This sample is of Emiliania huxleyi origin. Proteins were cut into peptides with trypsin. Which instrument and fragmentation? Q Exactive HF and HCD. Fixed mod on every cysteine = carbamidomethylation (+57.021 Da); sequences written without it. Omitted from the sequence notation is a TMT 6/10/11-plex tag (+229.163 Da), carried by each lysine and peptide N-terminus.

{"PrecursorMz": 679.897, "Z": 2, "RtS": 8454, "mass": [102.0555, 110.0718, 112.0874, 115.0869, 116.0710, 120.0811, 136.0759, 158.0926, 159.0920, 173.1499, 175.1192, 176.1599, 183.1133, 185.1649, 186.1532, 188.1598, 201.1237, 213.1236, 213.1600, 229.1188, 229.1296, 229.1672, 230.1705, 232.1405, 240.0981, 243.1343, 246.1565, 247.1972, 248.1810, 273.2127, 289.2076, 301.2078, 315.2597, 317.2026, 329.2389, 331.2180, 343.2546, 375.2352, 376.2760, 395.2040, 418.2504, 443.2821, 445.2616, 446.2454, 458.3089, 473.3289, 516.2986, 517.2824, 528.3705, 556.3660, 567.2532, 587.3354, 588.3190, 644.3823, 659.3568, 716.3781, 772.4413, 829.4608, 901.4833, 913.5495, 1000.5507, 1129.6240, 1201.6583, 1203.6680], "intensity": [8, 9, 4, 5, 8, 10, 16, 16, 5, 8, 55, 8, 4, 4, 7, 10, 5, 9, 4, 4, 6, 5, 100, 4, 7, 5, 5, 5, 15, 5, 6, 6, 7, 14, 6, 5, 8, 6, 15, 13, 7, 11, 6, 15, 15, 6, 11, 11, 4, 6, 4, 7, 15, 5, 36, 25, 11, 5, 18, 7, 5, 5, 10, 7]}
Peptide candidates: {"SEAAALEVLAR": "almost certain, 99%"}
Modified residues: only the fixed ones; Explained intensity: 51%; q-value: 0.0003
Peaks accounted for:
| m/z | ion |
|---|---|
| 102.0555 | immonium E |
| 112.0874 | immonium R-NH3 |
| 158.0926 | y1-NH3+ |
| 175.1192 | y1+ |
| 229.1296 | y2-NH3+ |
| 230.1705 | tag ion |
| 246.1565 | y2+ |
| 289.2076 | a1+ |
| 317.2026 | b1+ |
| 418.2504 | a2+ |
| 446.2454 | b2+ |
| 458.3089 | y4+ |
| 517.2824 | b3+ |
| 588.3190 | b4+ |
| 659.3568 | b5+ |
| 772.4413 | b6+ |
| 901.4833 | b7+ |
| 913.5495 | y9+ |
| 1000.5507 | b8+ |